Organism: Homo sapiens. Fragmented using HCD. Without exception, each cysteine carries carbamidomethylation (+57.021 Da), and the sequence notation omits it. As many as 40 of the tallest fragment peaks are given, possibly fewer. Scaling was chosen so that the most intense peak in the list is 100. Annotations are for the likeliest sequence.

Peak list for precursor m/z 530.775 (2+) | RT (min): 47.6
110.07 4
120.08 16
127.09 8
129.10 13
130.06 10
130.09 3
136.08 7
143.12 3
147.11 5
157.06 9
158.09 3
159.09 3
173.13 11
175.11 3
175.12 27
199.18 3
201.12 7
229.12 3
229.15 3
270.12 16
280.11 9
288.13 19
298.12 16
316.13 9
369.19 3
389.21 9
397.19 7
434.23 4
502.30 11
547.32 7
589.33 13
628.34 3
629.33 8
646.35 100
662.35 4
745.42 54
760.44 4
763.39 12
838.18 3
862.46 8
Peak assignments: 175.12 -> y1 +R, 389.21 -> y3 +VD, 502.30 -> y4 +L, 589.33 -> y5 +S, 646.35 -> y6 +G, 745.42 -> y7 +V, 316.13 -> b2 +EW, 158.09 -> y1-NH3, 628.34 -> y6-H2O, 629.33 -> y6-NH3, 298.12 -> b2-H2O, 397.19 -> b3-H2O, 288.13 -> a2, 173.13 -> int SL-CO, 201.12 -> int SL, 159.09 -> immonium W
Matches:
* EWVGSLVDR (confidence 99%)
Modified residues: none; Chemical formula: C47H73N13O15; Stretches of unproven order: E1-W2, V7-D8